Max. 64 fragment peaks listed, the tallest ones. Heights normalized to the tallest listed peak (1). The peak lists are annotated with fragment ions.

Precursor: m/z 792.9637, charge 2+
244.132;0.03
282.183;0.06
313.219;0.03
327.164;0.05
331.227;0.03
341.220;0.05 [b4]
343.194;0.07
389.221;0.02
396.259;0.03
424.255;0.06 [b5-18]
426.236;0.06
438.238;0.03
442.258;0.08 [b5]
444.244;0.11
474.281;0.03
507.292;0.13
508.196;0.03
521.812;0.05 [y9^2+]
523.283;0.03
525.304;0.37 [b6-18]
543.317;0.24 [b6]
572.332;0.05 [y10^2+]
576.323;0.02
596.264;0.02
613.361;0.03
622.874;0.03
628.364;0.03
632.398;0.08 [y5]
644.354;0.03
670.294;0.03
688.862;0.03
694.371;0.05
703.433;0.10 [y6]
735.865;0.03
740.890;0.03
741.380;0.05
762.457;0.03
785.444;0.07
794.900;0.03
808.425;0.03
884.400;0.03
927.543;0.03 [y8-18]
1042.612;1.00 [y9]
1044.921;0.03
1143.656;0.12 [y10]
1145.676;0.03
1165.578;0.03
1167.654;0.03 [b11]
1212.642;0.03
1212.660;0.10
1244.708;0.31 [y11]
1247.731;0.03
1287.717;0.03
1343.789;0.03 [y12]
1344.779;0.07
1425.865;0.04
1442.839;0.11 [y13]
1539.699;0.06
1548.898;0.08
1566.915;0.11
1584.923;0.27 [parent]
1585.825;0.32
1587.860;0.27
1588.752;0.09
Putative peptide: AAVVTTPEIAK[hydroxyisobutyryl]SLAK
How sure: fairly confident
Lower-ranked matches: -
Explained intensity: 54%
Cleavages seen: 8 of 14
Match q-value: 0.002
Protein: Alanine--glyoxylate aminotransferase 2, mitochondrial (Agxt2, Q3UEG6)
Residues: 358-372
Neutral mass: 1583.913 Da
Termini: one end was not made by the enzyme

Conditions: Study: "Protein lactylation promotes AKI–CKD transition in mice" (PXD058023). The sample analysed here came from Mus musculus. Sample details: material: kidney. Proteins were digested with trypsin. MS used: timsTOF Pro. These are deconvoluted peaks, so an ion of higher charge, the precursor included, can appear at its 1+ m/z.